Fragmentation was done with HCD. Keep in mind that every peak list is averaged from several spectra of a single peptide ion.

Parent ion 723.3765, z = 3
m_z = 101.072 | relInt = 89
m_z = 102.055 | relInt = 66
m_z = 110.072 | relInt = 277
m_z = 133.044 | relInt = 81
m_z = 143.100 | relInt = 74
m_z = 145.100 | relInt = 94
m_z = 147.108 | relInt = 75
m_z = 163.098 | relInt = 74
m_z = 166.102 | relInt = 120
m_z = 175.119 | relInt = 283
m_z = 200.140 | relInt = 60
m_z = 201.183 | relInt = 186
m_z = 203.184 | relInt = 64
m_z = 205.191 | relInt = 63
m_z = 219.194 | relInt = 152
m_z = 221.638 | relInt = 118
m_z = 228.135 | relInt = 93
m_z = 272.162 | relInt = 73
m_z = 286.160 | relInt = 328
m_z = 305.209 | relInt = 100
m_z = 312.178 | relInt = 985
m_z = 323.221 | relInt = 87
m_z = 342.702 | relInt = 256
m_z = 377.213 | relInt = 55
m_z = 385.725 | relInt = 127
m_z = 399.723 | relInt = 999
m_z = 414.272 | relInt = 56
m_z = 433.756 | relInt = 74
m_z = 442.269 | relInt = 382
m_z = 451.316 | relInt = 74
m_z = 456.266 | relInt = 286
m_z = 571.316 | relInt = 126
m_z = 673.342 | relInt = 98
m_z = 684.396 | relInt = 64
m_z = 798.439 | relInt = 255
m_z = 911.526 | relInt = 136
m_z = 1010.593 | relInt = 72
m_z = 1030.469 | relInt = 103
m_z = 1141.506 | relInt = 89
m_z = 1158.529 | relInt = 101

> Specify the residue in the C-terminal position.
Arginine, i.e. R.

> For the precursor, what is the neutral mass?
Subtract 1.00728 from the m/z and multiply the result by 3: 2167.108 Da.

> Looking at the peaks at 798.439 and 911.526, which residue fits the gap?
For a gap of 113.087, the match is leucine or isoleucine (L/I), with residue mass 113.084.

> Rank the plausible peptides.
#1 [+304.2054]-HELNIVQNNEFVDHR (99%)

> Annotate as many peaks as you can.
* 399.72 = b4^2
* 312.18 = y2
* 442.27 = b1
* 286.16 = b2^2
* 456.27 = b5^2
* 175.12 = y1
* 110.07 = Imm-H
* 342.70 = b3^2
* 798.44 = b4
* 911.53 = b5
* 571.32 = b2
* 221.64 = b1^2
* 1030.47 = y8
* 1158.53 = y9
* 305.21 = tag ion
* 673.34 = y5
* 228.14 = internal LN
* 101.07 = Imm-Q
* 1141.51 = y9-NH3
* 1010.59 = b6
* 102.06 = Imm-E
* 684.40 = b3
* 200.14 = internal LN-CO
* 414.27 = a1